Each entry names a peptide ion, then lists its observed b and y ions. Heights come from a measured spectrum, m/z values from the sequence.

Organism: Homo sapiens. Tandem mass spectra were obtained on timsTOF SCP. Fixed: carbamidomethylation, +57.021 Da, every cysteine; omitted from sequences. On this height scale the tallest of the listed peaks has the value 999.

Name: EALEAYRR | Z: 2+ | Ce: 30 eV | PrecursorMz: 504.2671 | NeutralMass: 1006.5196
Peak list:
314.171|621 "b(3)"
331.220|621 "y(2)"
443.214|148 "b(4)"
494.283|414 "y(3)"
677.314|873 "b(6)"
694.363|999 "y(5)"
807.447|770 "y(6)"
833.415|377 "b(7)"

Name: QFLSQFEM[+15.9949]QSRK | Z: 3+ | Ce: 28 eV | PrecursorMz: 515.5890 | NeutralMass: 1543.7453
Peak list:
276.134|392 "b(2)"
389.218|206 "b(3)"
390.246|554 "y(3)"
397.695|449 "y(6)²⁺"
471.229|336 "y(7)²⁺"
476.250|388 "b(4)"
518.305|267 "y(4)"
535.258|311 "y(8)²⁺"
578.774|999 "y(9)²⁺"
604.309|182 "b(5)"
635.316|437 "y(10)²⁺"
665.340|263 "y(5)"
708.851|392 "y(11)²⁺"
751.377|255 "b(6)"
794.383|328 "y(6)"
941.451|550 "y(7)"
1156.542|291 "y(9)"

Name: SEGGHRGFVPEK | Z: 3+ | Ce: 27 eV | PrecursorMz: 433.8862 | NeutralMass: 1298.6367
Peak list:
217.082|337 "b(2)"
274.103|351 "b(3)"
276.155|266 "y(2)"
312.646|115 "b(6)²⁺"
331.125|49 "b(4)"
373.208|999 "y(3)"
414.691|393 "b(8)²⁺"
464.225|229 "b(9)²⁺"
472.277|391 "y(4)"
485.267|313 "y(8)²⁺"
513.778|410 "y(9)²⁺"
542.288|688 "y(10)²⁺"
577.273|226 "b(11)²⁺"
606.810|158 "y(11)²⁺"
676.366|68 "y(6)"
681.306|198 "b(7)"
828.375|214 "b(8)"
927.443|120 "b(9)"

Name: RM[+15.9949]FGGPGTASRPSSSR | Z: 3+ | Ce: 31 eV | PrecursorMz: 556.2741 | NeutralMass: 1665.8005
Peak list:
262.151|262 "y(2)"
331.658|397 "b(6)²⁺"
349.183|409 "y(3)"
360.168|513 "b(7)²⁺"
410.692|648 "b(8)²⁺"
424.223|501 "y(8)²⁺"
436.215|424 "y(4)"
474.746|374 "y(9)²⁺"
503.257|652 "y(10)²⁺"
508.234|470 "b(4)"
533.268|999 "y(5)"
551.784|428 "y(11)²⁺"
565.255|266 "b(5)"
567.777|409 "b(11)²⁺"
580.294|262 "y(12)²⁺"
608.805|548 "y(13)²⁺"
682.339|374 "y(14)²⁺"
703.336|467 "b(14)²⁺"
719.329|285 "b(7)"
746.852|363 "b(15)²⁺"
755.857|467 "y(15)²⁺"
820.377|266 "b(8)"
891.414|185 "b(9)"

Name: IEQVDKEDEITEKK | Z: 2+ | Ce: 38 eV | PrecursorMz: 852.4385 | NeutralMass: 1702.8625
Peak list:
371.193|999 "b(3)"
404.250|651 "y(3)"
470.261|767 "b(4)"
505.298|785 "y(4)"
585.288|928 "b(5)"
747.425|669 "y(6)"
842.425|419 "b(7)"
862.452|580 "y(7)"
991.494|945 "y(8)"
1234.616|544 "y(10)"